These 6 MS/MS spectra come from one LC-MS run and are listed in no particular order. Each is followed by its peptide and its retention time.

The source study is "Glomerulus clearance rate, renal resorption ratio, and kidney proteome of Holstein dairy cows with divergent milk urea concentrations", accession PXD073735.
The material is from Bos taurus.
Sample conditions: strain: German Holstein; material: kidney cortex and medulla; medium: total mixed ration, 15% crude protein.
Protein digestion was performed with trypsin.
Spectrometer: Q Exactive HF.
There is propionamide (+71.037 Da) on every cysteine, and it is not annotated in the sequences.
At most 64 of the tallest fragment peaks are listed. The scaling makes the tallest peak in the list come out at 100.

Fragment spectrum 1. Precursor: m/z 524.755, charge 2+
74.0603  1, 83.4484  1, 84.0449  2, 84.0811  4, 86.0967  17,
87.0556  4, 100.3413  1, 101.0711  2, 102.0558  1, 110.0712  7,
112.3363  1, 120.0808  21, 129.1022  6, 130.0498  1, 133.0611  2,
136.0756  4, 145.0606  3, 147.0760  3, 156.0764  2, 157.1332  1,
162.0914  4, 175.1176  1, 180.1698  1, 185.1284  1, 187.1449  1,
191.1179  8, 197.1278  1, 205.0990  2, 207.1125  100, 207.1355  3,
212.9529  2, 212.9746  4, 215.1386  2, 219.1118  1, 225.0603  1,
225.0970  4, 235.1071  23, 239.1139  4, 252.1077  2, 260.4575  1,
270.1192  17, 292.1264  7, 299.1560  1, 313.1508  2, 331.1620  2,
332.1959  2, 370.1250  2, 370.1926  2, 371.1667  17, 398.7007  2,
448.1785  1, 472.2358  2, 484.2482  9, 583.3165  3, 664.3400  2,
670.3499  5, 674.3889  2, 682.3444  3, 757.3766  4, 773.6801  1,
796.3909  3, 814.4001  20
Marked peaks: 133.0611 is y1 | 270.1192 is y2 | 371.1667 is y3 | 484.2482 is y4 | 583.3165 is y5 | 670.3499 is y6 | 757.3766 is y7 | 814.4001 is y8 | 235.1071 is b2 | 292.1264 is b3 | 252.1077 is y2-18 | 370.1926 is y7-18^2 | 796.3909 is y8-18 | 398.7007 is y8-18^2 | 472.2358 is y9-18^2 | 448.1785 is b5-18 | 207.1125 is a2 | 145.0606 is int GS | 187.1449 is int IT-28 | 197.1278 is int IT-18 | 215.1386 is int IT | 239.1139 is int TH | 331.1620 is int GSSV | 74.0603 is immonium T | 86.0967 is immonium L/I | 87.0556 is immonium N | 110.0712 is immonium H | 120.0808 is immonium F
Leading candidate: SFGSSVITHN
Assignment confidence: very high, 99%
Close rivals: n/a
Recorded at 35.9 min

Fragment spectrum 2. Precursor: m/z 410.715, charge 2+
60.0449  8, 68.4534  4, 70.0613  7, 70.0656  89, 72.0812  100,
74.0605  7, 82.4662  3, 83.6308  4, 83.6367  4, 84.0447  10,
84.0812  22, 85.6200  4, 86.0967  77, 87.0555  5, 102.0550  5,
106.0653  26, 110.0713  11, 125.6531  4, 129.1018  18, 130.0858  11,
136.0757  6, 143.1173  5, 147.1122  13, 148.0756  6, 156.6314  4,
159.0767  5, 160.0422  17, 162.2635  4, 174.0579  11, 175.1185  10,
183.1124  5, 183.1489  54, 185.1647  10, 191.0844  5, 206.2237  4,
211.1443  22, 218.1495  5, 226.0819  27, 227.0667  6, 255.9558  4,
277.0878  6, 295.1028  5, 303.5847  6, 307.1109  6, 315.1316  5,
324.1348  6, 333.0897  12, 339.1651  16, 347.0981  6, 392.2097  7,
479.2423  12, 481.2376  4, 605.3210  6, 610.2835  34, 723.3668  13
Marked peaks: 147.1122 is y1 | 218.1495 is y2 | 392.2097 is y4 | 479.2423 is y5 | 610.2835 is y6 | 723.3668 is y7 | 211.1443 is b2 | 129.1018 is y1-18 | 130.0858 is y1-17 | 183.1489 is a2 | 159.0767 is int SA | 60.0449 is immonium S | 70.0656 is immonium P | 84.0812 is immonium K-17 | 86.0967 is immonium L/I
Leading candidate: PLMSSSAK
Assignment confidence: very high, 99%
Close rivals: n/a
Recorded at 16.0 min

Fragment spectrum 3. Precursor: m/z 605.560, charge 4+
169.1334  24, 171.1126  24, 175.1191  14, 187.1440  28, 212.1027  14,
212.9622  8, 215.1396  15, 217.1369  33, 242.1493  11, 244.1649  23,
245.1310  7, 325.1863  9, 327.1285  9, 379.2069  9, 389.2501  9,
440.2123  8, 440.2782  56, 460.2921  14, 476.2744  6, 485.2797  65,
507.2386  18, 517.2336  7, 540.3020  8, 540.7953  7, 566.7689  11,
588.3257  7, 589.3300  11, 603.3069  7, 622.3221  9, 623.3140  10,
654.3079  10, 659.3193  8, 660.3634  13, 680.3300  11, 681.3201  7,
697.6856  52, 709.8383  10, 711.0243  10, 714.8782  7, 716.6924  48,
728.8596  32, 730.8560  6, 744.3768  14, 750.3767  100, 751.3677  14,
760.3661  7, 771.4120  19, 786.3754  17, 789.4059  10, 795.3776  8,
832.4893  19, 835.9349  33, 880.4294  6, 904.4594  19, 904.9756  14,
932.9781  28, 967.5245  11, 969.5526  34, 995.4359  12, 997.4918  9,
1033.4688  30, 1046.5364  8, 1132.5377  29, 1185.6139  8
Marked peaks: 175.1191 is y1 | 389.2501 is y3 | 460.2921 is y4 | 589.3300 is y5 | 660.3634 is y6 | 789.4059 is y7 | 1185.6139 is y11 | 714.8782 is y13^2 | 771.4120 is y14^2 | 835.9349 is y15^2 | 904.4594 is y16^2 | 603.3069 is y16^3 | 932.9781 is y17^2 | 622.3221 is y17^3 | 997.4918 is y18^2 | 697.6856 is y19^3 | 716.6924 is y20^3 | 750.3767 is y21^3 | 171.1126 is b2 | 730.8560 is b14^2 | 880.4294 is b17^2 | 244.1649 is a3 | 187.1440 is int IT-28 | 215.1396 is int IT
Leading candidate: GITGPEGHELSRPEAVEAEATLR
Assignment confidence: very high, 99%
Close rivals: n/a
Recorded at 52.2 min

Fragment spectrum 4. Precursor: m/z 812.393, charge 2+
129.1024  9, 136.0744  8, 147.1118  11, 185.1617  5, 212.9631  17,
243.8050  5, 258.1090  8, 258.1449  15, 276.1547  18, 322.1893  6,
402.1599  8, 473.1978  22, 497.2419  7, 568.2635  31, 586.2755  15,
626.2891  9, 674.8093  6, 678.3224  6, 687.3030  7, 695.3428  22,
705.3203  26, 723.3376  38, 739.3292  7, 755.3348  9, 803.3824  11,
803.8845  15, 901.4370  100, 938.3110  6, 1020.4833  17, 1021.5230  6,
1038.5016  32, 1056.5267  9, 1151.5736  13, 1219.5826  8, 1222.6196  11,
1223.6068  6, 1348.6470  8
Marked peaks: 147.1118 is y1 | 276.1547 is y2 | 568.2635 is y4 | 705.3203 is y5 | 901.4370 is y7 | 1038.5016 is y8 | 1151.5736 is y9 | 1222.6196 is y10 | 402.1599 is b4 | 473.1978 is b5 | 586.2755 is b6 | 723.3376 is b7 | 1056.5267 is b10 | 1219.5826 is b11 | 1348.6470 is b12 | 674.8093 is b12^2 | 739.3292 is b13^2 | 129.1024 is y1-18 | 258.1449 is y2-18 | 687.3030 is y5-18 | 1020.4833 is y8-18 | 695.3428 is a7 | 803.3824 is precursor-18^2 | 803.8845 is precursor-17^2 | 258.1090 is int QE | 322.1893 is int ALH | 626.2891 is int PVHYE | 755.3348 is int PVHYEE | 136.0744 is immonium Y
Leading candidate: GSQEALHPVHYEEK
Assignment confidence: very high, 99%
Close rivals: n/a
Recorded at 38.8 min

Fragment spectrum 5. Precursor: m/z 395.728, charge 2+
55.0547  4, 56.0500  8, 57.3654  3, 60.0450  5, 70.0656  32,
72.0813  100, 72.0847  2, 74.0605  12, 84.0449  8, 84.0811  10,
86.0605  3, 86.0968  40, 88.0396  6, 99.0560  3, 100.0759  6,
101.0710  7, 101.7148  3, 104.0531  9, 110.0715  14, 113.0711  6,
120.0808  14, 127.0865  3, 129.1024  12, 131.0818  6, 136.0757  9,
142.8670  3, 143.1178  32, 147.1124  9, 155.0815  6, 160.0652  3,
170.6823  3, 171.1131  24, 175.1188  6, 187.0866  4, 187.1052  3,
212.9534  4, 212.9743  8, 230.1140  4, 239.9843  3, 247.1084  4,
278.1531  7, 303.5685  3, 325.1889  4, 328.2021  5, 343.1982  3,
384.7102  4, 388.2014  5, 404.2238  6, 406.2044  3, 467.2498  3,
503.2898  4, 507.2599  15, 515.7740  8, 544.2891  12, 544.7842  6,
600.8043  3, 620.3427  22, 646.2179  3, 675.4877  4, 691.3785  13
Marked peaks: 147.1124 is y1 | 278.1531 is y2 | 507.2599 is y4 | 620.3427 is y5 | 691.3785 is y6 | 171.1131 is b2 | 129.1024 is y1-18 | 388.2014 is y3-18 | 143.1178 is a2 | 230.1140 is int TQ | 325.1889 is int ITQ-18 | 343.1982 is int ITQ | 72.0813 is immonium V | 74.0605 is immonium T | 84.0449 is immonium Q-17 | 84.0811 is immonium K-17 | 86.0968 is immonium L/I | 101.0710 is immonium Q | 104.0531 is immonium M
Leading candidate: VAITQMK
Assignment confidence: very high, 99%
Close rivals: n/a
Recorded at 26.0 min

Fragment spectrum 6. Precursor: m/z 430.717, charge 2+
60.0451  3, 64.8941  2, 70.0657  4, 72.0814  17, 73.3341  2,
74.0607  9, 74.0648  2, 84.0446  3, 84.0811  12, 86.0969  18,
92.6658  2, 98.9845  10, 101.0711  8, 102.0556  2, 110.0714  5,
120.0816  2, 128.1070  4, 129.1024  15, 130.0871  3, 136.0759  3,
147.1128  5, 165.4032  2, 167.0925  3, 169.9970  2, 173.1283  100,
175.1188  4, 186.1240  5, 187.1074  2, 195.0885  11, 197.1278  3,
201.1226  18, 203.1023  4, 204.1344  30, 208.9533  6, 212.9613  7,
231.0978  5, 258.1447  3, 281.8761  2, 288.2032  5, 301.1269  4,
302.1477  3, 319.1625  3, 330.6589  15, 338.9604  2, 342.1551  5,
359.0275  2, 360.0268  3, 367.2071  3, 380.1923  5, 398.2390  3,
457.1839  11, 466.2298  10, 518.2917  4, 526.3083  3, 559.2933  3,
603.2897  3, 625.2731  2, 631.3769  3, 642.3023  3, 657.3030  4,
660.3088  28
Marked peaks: 147.1128 is y1 | 204.1344 is y2 | 319.1625 is y3 | 466.2298 is y4 | 603.2897 is y5 | 302.1477 is y5^2 | 660.3088 is y6 | 330.6589 is y6^2 | 380.1923 is y7^2 | 201.1226 is b2 | 258.1447 is b3 | 657.3030 is b6 | 129.1024 is y1-18 | 130.0871 is y1-17 | 186.1240 is y2-18 | 187.1074 is y2-17 | 642.3023 is y6-18 | 74.0607 is a1 | 173.1283 is a2 | 167.0925 is int GH-28 | 195.0885 is int GH | 342.1551 is int GHF | 457.1839 is int GHFD | 72.0814 is immonium V | 84.0811 is immonium K-17 | 110.0714 is immonium H | 120.0816 is immonium F
Leading candidate: TVGHFDGK
Assignment confidence: very high, 99%
Close rivals: n/a
Recorded at 32.3 min